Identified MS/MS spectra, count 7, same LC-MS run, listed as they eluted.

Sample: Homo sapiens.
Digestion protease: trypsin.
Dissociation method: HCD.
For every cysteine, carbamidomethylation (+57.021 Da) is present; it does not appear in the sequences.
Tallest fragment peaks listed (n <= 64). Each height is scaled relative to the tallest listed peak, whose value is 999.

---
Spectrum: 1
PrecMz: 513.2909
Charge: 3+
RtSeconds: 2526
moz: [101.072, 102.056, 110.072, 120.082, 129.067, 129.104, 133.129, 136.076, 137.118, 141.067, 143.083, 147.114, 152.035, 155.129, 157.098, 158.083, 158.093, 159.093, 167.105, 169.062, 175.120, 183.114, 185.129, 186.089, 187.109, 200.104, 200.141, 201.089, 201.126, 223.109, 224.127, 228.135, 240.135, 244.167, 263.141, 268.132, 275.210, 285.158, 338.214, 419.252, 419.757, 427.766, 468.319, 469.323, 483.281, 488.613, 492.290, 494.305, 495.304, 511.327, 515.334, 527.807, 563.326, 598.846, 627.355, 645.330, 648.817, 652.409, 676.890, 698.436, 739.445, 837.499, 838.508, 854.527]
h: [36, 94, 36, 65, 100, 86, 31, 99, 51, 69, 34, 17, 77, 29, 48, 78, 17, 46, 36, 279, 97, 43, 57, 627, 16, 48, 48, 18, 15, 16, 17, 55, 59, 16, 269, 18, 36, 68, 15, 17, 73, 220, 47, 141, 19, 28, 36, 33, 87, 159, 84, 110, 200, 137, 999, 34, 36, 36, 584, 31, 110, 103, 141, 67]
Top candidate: GQVGAAAEPAELIRR
Conf.: 0.99
PTMs: none
Backbone bonds with an ion: 8 of 14
Species: Homo sapiens
Annotated peaks: 101.072 is immonium Q; 102.056 is immonium E; 129.067 is int GA; 129.104 is int VG-CO; 143.083 is int AA; 157.098 is int VG; 158.093 is a2; 169.062 is b2-NH3; 175.120 is y1; 186.089 is b2; 200.104 is int GAA; 200.141 is int QV-CO; 201.089 is int AE; 228.135 is int QV; 268.132 is b3-NH3; 285.158 is b3; 419.252 is y7-NH3++; 427.766 is y7++; 483.281 is y8-H2O++; 492.290 is y8++; 527.807 is y9++; 563.326 is y10++; 598.846 is y11++; 627.355 is y12++; 676.890 is y13++; 837.499 is y7-NH3; 854.527 is y7

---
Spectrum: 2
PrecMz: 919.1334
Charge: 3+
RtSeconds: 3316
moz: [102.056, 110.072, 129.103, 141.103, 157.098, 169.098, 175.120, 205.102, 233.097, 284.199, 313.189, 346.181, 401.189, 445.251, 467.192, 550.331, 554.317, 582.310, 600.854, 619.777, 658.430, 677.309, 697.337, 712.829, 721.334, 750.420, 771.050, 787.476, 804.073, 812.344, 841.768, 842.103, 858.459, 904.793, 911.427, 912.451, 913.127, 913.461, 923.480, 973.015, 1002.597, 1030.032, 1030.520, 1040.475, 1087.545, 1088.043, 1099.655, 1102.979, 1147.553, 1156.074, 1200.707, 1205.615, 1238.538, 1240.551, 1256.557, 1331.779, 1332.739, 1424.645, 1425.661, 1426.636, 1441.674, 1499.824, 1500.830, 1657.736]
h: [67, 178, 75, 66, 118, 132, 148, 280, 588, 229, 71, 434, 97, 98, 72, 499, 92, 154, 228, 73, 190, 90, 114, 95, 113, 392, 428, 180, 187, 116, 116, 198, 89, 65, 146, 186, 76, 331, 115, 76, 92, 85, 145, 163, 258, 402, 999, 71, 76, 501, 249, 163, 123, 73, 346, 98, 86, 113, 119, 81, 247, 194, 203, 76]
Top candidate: TMIVHDDVESEPAMTPSKEGTLIVR
Conf.: 0.99
PTMs: none
Backbone bonds with an ion: 16 of 24
Species: Homo sapiens
Annotated peaks: 102.056 is immonium E; 110.072 is immonium H; 141.103 is int PA-CO; 169.098 is int PA; 175.120 is y1; 205.102 is a2; 233.097 is b2; 313.189 is int PSK; 346.181 is b3; 401.189 is int PAMT; 445.251 is b4; 467.192 is int VHDD; 550.331 is y10++; 554.317 is a5; 582.310 is b5; 600.854 is y11++; 619.777 is b11-H2O++; 658.430 is y6; 677.309 is b12++; 697.337 is b6; 712.829 is b13++; 750.420 is y14++; 787.476 is y7; 804.073 is y22+++; 841.768 is y23+++; 842.103 is y23+++ isotope; 858.459 is y16++; 911.427 is b8; 913.127 is precursor-H2O+++; 913.461 is precursor-NH3+++; 1002.597 is y9; 1030.032 is y19++; 1040.475 is b9; 1087.545 is y20++; 1088.043 is y20++ isotope; 1099.655 is y10; 1147.553 is y21-NH3++; 1156.074 is y21++; 1200.707 is y11; 1205.615 is y22++; 1238.538 is b11-H2O; 1256.557 is b11; 1424.645 is b13; 1499.824 is y14; 1500.830 is y14 isotope

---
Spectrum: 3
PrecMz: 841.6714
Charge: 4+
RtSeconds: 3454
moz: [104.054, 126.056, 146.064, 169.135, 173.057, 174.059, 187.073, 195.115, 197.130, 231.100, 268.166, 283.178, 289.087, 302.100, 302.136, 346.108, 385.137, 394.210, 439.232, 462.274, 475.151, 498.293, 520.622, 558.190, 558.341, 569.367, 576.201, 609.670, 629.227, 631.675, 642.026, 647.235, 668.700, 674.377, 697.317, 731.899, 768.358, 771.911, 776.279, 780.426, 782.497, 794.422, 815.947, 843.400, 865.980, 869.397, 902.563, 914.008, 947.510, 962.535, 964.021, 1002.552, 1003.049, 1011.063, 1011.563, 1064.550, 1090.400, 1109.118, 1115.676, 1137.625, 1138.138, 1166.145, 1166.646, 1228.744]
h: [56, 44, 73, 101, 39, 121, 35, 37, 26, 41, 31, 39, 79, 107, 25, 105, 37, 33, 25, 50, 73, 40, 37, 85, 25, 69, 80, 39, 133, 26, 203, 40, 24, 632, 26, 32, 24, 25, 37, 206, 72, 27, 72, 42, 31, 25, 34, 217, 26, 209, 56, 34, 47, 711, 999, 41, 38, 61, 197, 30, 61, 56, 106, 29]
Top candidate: [Acetyl]-MDGETAEEQGGPVPPPVAPGGPGLGGAPGGRREPK
Conf.: 0.90
PTMs: acetylation on the N-terminus
Backbone bonds with an ion: 16 of 34
Species: Homo sapiens
Annotated peaks: 104.054 is immonium M; 146.064 is a1; 169.135 is int PV-CO; 173.057 is int DG; 174.059 is b1; 187.073 is int GE; 195.115 is int PP; 197.130 is int PV; 231.100 is int ET; 268.166 is int PVA; 289.087 is b2; 302.100 is int DGE; 302.136 is int ETA; 346.108 is b3; 462.274 is int PPPVA; 475.151 is b4; 520.622 is y17+++; 558.190 is b5-H2O; 576.201 is b5; 609.670 is y20+++; 629.227 is b6-H2O; 642.026 is y21+++; 647.235 is b6; 674.377 is y22+++; 731.899 is y16++; 771.911 is y17-NH3++; 776.279 is b7; 780.426 is y17++; 815.947 is y18++; 914.008 is y20++; 962.535 is y21++; 1002.552 is y22-NH3++; 1003.049 is y22-NH3++ isotope; 1011.063 is y22++; 1011.563 is y22++ isotope; 1090.400 is b10; 1109.118 is y24++; 1137.625 is y25++; 1166.145 is y26++; 1166.646 is y26++ isotope

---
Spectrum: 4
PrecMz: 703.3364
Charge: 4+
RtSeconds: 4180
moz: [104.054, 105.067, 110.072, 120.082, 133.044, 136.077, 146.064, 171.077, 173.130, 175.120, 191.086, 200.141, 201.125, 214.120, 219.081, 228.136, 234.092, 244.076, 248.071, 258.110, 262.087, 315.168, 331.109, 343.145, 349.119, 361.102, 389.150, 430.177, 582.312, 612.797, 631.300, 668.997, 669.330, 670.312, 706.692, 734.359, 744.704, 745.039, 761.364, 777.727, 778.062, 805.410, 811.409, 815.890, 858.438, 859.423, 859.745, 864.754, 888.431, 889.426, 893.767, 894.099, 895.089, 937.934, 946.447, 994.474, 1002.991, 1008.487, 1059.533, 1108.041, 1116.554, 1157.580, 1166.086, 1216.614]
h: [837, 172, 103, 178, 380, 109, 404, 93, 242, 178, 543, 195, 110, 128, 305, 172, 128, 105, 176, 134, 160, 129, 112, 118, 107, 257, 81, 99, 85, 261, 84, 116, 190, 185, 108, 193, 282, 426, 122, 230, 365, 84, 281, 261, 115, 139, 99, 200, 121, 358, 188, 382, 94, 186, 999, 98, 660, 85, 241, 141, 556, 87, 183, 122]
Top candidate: MSCTVNLLNFYKDNNREEMYIR
Conf.: 0.99
PTMs: only the fixed ones
Backbone bonds with an ion: 15 of 21
Species: Homo sapiens
Annotated peaks: 104.054 is immonium M; 120.082 is immonium F; 133.044 is immonium C(cam); 136.077 is immonium Y; 173.130 is int TV-CO; 175.120 is y1; 191.086 is a2; 200.141 is int NL-CO; 201.125 is int TV; 214.120 is int VN; 219.081 is b2; 228.136 is int NL; 234.092 is int CT-CO; 244.076 is int CT-H2O; 248.071 is int SC; 262.087 is int CT; 315.168 is int TVN; 331.109 is int SCT-H2O; 349.119 is int SCT; 361.102 is b3-H2O; 582.312 is y4; 612.797 is y9++; 631.300 is y14+++; 668.997 is y15+++; 669.330 is y15+++ isotope; 670.312 is y10++; 706.692 is y16+++; 734.359 is y11++; 744.704 is y17+++; 745.039 is y17+++ isotope; 777.727 is y18+++; 778.062 is y18+++ isotope; 811.409 is y19+++; 815.890 is y12++; 864.754 is y20+++; 889.426 is y13++; 893.767 is y21+++; 894.099 is y21+++ isotope; 937.934 is y14-NH3++; 946.447 is y14++; 994.474 is y15-NH3++; 1002.991 is y15++; 1059.533 is y16++; 1108.041 is y17-NH3++; 1116.554 is y17++; 1157.580 is y18-NH3++; 1166.086 is y18++; 1216.614 is y19++

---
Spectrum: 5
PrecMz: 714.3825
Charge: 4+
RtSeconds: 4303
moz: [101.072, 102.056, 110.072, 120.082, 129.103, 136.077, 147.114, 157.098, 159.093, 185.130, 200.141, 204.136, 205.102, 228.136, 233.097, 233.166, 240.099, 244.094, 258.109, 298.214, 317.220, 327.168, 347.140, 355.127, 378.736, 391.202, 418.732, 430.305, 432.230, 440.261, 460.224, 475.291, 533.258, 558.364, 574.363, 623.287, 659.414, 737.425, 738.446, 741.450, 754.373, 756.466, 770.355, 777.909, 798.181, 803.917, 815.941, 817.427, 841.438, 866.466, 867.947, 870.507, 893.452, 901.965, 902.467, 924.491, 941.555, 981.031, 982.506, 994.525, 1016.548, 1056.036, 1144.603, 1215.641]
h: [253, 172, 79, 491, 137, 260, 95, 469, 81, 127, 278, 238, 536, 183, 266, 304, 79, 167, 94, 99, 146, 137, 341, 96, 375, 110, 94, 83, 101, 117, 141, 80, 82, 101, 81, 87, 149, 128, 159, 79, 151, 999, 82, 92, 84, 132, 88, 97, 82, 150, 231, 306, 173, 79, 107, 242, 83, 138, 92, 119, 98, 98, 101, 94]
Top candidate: TMNIYFPKKEAVTFDQANPTQILGK
Conf.: 0.99
PTMs: none
Backbone bonds with an ion: 15 of 24
Species: Homo sapiens
Annotated peaks: 101.072 is immonium Q; 102.056 is immonium E; 120.082 is immonium F; 129.103 is y1-H2O; 136.077 is immonium Y; 147.114 is y1; 200.141 is int NI-CO; 204.136 is y2; 205.102 is a2; 228.136 is int NI; 233.097 is b2; 244.094 is int DQ; 317.220 is y3; 327.168 is int PTQ; 347.140 is b3; 378.736 is y7++; 391.202 is int NIY; 430.305 is y4; 432.230 is a4; 460.224 is b4; 558.364 is y5; 623.287 is b5; 659.414 is y6; 756.466 is y7; 770.355 is b6; 870.507 is y8; 893.452 is b15++; 941.555 is y9

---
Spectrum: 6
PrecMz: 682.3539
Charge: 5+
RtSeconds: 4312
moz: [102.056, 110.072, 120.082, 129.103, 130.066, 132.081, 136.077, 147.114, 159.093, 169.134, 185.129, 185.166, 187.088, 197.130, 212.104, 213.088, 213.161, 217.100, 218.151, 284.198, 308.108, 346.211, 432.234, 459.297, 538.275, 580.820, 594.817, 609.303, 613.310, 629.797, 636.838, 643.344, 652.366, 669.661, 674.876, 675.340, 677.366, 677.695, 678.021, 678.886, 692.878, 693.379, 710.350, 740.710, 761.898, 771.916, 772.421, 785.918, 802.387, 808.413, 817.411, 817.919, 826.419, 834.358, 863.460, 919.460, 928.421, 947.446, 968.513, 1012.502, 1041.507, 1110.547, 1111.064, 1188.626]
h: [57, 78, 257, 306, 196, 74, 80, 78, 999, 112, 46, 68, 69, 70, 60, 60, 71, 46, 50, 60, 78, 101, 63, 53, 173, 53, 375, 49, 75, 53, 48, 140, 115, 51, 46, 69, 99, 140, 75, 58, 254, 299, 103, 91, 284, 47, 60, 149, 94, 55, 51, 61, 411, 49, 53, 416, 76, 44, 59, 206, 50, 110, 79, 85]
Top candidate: LKLCHPNPDLPVWWECGPHDRDLLIGAAK
Conf.: 0.90
PTMs: only the fixed ones
Backbone bonds with an ion: 13 of 28
Species: Homo sapiens
Annotated peaks: 102.056 is immonium E; 110.072 is immonium H; 129.103 is y1-H2O; 147.114 is y1; 159.093 is immonium W; 169.134 is b3-H2O++; 197.130 is int PV; 212.104 is int PN; 213.088 is int PD; 218.151 is y2; 284.198 is int LIG; 346.211 is y4; 432.234 is b7++; 459.297 is y5; 538.275 is b9++; 594.817 is b10++; 613.310 is y16+++; 643.344 is b11++; 652.366 is b5; 675.340 is y17+++; 692.878 is b12++; 693.379 is b12++ isotope; 740.710 is y19+++; 761.898 is y14++; 785.918 is b13++; 817.411 is y15-H2O++; 817.919 is y15-H2O++ isotope; 826.419 is y15++; 863.460 is b7; 919.460 is y16++; 1012.502 is y17++; 1188.626 is b10

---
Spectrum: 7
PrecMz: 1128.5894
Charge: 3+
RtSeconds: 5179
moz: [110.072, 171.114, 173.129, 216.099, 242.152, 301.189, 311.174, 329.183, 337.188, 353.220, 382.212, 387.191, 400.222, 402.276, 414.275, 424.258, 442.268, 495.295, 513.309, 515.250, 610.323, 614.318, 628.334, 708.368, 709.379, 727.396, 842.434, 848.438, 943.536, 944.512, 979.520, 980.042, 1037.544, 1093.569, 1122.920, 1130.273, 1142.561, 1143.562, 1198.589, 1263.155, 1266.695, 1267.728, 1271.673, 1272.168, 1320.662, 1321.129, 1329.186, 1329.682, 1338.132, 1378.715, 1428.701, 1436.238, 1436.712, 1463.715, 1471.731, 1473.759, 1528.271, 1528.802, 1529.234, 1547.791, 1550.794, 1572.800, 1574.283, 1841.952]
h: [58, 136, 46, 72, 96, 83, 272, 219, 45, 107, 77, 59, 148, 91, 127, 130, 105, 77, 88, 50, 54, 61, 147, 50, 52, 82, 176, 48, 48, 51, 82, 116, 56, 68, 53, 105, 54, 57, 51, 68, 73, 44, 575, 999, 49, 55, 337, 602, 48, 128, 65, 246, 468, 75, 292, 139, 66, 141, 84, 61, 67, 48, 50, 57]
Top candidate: IGASLADVDPMQLDSSVRFDSVGGLSNHIAALK
Conf.: 0.90
PTMs: none
Backbone bonds with an ion: 13 of 32
Species: Homo sapiens
Annotated peaks: 110.072 is immonium H; 171.114 is b2; 216.099 is int GAS; 242.152 is b3; 301.189 is a4; 311.174 is b4-H2O; 329.183 is b4; 387.191 is int SLAD; 402.276 is y4; 414.275 is a5; 424.258 is b5-H2O; 442.268 is b5; 495.295 is b6-H2O; 513.309 is b6; 610.323 is b7-H2O; 628.334 is b7; 709.379 is b8-H2O; 727.396 is b8; 842.434 is b9; 979.520 is y19++; 1093.569 is y21++; 1122.920 is precursor-NH3+++; 1143.562 is b22-H2O++; 1198.589 is b12; 1263.155 is y24-NH3++; 1266.695 is y13; 1271.673 is y24++; 1272.168 is y24++ isotope; 1320.662 is y25-NH3++; 1329.186 is y25++; 1329.682 is y25++ isotope; 1378.715 is y26++; 1436.238 is y27++; 1471.731 is y28++; 1528.271 is y29++; 1528.802 is y15